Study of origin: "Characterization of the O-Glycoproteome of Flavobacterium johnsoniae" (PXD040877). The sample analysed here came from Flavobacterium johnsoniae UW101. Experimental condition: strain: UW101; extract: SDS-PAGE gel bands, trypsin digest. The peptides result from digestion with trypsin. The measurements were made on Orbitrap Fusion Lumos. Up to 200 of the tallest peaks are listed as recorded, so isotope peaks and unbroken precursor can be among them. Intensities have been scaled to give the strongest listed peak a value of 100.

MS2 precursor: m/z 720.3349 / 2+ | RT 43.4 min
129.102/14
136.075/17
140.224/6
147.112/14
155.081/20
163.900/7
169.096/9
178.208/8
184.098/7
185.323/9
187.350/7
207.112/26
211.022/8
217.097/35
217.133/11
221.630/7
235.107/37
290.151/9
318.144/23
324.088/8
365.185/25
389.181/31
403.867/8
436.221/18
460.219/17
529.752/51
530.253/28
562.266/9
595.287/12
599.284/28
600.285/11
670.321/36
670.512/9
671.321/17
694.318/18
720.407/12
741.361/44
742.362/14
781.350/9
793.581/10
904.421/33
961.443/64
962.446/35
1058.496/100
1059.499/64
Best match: FSFPGYAAYASMK
Confidence in the match: 99%
PTMs: none
Calculated mass: 1438.6591 Da
Mass error: -2.7 ppm
Share of listed intensity explained: 81%
Bond coverage: 10 of 12
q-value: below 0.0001
From protein: Short-chain dehydrogenase/reductase SDR (Fjoh_4280, A5FBX9)
Location: 151-163
Species: Flavobacterium johnsoniae
Order taken from the database: F1-S2, S11-M12
Peak assignments: y1-H2O = 129.102, immonium Y = 136.075, y1 = 147.112, internal PG = 155.081, a2 = 207.112, b2-H2O = 217.097, b2 = 235.107, internal PGY = 318.144, y3 = 365.185, internal SFPG = 389.181, y4 = 436.221, internal PGYAA = 460.219, y10++ = 529.752, y10++ 13C = 530.253, y5 = 599.284, y5 13C = 600.285, y6 = 670.321, y6 13C = 671.321, y7 = 741.361, y7 13C = 742.362, y8 = 904.421, y9 = 961.443, y9 13C = 962.446, y10 = 1058.496, y10 13C = 1059.499